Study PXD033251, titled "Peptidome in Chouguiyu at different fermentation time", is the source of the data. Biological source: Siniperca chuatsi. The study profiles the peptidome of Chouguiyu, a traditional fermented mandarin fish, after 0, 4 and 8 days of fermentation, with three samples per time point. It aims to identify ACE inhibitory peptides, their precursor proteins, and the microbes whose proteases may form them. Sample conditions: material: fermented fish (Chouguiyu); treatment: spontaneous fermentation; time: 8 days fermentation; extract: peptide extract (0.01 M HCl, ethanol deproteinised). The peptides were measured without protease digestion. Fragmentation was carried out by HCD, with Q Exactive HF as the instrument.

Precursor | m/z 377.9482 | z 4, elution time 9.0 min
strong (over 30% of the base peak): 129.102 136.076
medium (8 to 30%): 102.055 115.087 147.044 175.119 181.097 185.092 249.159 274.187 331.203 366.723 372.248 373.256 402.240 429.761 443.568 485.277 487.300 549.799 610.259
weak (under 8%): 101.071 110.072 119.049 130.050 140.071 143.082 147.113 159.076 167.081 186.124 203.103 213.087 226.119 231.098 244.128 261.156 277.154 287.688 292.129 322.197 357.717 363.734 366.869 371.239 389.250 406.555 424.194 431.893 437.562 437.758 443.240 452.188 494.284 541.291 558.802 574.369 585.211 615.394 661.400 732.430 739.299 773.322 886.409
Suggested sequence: YQTEEDKKNVVR
Match probability: 0.99
Formula: C64H105N19O23; Calculated monoisotopic mass: 1507.7631 Da; Intensity explained: 48%; Cleavages seen: 10 of 11; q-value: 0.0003; Observed mass: 1507.764 Da
Peak annotations: 175.119 y1, 274.187 y2, 373.256 y3, 487.300 y4, 615.394 y5, 372.248 y6^2, 429.761 y7^2, 494.284 y8^2, 558.802 y9^2, 406.555 y10^3, 292.129 b2, 363.734 y6-17^2, 485.277 y8-18^2, 549.799 y9-18^2, 203.103 int. TE-28, 213.087 int. TE-18, 231.098 int. TE, 244.128 int. DK, 371.239 int. KKN, 101.071 immonium Q, 102.055 immonium E, 136.076 immonium Y
Likely also present: LYASHGAADEAAASGKKGGK (5+, m/z 378.60): 147.113 y1, 261.156 y3, 277.154 b2, 389.250 y4, 574.369 y6, 661.400 y7, 886.409 b9